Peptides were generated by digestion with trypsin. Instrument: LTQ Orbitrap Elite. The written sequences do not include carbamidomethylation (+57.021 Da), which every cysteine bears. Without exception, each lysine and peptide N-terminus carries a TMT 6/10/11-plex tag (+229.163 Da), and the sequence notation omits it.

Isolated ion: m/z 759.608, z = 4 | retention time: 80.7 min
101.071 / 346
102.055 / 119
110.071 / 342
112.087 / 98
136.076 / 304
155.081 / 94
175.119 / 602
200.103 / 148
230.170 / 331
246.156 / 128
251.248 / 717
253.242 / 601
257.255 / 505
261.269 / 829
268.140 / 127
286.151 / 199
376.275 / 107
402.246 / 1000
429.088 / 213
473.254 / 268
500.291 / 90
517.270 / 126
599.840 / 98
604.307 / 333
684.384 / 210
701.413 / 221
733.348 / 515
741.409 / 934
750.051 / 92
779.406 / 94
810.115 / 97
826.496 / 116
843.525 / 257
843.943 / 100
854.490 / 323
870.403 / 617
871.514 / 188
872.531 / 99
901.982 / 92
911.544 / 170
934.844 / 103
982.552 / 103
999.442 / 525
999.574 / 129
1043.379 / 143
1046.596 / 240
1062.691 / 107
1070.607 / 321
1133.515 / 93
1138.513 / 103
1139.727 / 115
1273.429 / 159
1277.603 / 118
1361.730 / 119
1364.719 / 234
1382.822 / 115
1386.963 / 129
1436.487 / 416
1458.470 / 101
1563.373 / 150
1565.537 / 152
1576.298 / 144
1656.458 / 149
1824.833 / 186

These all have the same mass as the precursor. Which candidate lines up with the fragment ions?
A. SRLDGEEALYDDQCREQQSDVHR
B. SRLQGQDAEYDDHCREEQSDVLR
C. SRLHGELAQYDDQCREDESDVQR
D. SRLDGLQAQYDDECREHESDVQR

Answer: D

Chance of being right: 99%
Interpreted peaks: 175.119 (y1) | 402.246 (y3) | 517.270 (y4) | 604.307 (y5) | 733.348 (y6) | 870.403 (y7) | 999.442 (y8) | 701.413 (b4) | 871.514 (b6) | 999.574 (b7) | 500.291 (b7 2+) | 1070.607 (b8) | 599.840 (b9 2+) | 1361.730 (b10) | 286.151 (y2-NH3) | 1138.513 (y9-NH3) | 684.384 (b4-NH3) | 741.409 (b5-NH3) | 854.490 (b6-NH3) | 982.552 (b7-NH3) | 843.525 (a6) | 200.103 (int QA) | 101.071 (imm Q) | 102.055 (imm E) | 110.071 (imm H) | 112.087 (imm R-NH3) | 136.076 (imm Y) | 230.170 (intact tag)